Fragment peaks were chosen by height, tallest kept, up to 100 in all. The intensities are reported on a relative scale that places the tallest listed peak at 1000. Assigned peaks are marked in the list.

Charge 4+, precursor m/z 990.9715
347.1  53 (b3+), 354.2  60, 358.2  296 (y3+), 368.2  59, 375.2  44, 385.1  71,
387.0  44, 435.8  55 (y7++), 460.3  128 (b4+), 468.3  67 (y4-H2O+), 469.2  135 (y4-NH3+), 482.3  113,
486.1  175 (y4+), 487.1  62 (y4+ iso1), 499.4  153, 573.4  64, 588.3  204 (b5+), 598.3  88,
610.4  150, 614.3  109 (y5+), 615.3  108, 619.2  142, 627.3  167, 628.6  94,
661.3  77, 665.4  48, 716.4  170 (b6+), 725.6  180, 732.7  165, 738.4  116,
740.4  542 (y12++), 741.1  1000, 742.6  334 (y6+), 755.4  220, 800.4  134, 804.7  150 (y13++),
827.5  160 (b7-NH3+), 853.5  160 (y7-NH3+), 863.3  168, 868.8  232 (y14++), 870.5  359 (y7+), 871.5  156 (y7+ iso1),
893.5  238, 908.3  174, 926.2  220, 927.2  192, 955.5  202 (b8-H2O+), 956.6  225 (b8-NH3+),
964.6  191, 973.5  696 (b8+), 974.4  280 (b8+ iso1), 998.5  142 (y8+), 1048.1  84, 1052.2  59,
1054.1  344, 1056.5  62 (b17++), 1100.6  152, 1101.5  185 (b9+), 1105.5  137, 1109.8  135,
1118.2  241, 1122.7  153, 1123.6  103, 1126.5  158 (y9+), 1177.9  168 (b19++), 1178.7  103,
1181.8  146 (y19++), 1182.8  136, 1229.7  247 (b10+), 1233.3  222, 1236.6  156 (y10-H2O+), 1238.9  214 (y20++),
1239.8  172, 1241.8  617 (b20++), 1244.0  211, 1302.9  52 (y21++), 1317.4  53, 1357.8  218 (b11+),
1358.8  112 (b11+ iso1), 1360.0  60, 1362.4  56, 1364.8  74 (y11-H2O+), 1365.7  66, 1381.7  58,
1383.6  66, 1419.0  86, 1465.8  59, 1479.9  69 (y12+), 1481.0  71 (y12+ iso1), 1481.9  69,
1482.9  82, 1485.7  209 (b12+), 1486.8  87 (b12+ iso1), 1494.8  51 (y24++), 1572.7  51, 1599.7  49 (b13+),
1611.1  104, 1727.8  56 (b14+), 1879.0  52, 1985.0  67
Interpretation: FQALQQQQ[Deamidated]QQQQNQQQQNQQPQQQQQQQQNPK, probability 45%; alternatively FQALQQQ[Deamidated]QQQQQNQQQQNQQPQQQQQQQQNPK, probability 35%; alternatively FQALQQ[Deamidated]QQQQQQNQQQQNQQPQQQQQQQQNPK, probability 10%
The site of the modification is ambiguous.
Protein: SWI/SNF chromatin-remodeling complex subunit SWI1 (SWI1, P09547)
Location: 344-375
Taxon: Saccharomyces cerevisiae

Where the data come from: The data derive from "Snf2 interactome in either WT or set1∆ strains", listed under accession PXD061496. The sample is from Saccharomyces cerevisiae. Experimental condition: material: Snf2-GFP affinity purification; extract: GFP nanobody pull-down, in-gel trypsin digest. The peptides come from proteins digested with trypsin. Which instrument? Orbitrap Fusion. Fragment m/z values are accurate only to about 0.5.